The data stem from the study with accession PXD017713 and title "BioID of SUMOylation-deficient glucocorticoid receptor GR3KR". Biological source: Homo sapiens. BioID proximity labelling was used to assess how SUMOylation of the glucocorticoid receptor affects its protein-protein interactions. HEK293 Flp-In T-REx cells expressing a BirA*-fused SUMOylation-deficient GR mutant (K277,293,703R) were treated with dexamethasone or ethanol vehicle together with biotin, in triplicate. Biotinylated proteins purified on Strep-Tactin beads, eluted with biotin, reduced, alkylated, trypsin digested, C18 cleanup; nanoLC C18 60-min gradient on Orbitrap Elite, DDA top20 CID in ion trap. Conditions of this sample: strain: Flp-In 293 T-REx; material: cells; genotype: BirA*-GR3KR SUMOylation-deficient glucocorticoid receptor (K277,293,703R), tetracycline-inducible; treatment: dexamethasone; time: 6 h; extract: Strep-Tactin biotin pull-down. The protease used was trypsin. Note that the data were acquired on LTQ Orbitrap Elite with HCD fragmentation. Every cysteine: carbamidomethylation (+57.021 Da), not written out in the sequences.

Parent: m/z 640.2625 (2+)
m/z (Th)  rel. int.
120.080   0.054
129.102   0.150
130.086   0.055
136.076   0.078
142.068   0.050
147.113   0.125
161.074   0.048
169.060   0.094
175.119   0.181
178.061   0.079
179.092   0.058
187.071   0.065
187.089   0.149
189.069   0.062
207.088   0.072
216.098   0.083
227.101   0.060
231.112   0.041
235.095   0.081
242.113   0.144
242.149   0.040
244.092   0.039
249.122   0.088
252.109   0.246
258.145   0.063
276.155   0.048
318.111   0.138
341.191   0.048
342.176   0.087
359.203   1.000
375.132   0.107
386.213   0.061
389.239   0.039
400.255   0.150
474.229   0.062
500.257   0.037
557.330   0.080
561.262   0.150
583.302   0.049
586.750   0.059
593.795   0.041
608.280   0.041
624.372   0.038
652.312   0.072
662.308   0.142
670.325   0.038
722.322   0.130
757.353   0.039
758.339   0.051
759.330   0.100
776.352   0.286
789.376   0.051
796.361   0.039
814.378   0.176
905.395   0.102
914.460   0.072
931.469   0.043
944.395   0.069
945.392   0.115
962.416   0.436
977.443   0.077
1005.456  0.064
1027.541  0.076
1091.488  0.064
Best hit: (+42.01)-SGMGENTSDPSR (prob. 0.99)
Modified residues: acetylation on the N-terminus
Chemical formula: C48H78N16O23S
Monoisotopic mass: 1278.5146 Da
Precursor mass error: -3.3 ppm
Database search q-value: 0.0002
Species: Homo sapiens
Observed mass: 1278.510 Da
Peak annotations: 175.12: y1 | 359.20: y3 | 474.23: y4 | 561.26: y5 | 662.31: y6 | 776.35: y7 | 905.40: y8 | 962.42: y9 | 187.07: b2 | 318.11: b3 | 375.13: b4 | 341.19: y3-H2O | 342.18: y3-NH3 | 758.34: y7-H2O | 759.33: y7-NH3 | 945.39: y9-NH3 | 169.06: b2-H2O | 161.07: internal-GM-CO | 189.07: internal-GM | 216.10: internal-NT | 244.09: internal-EN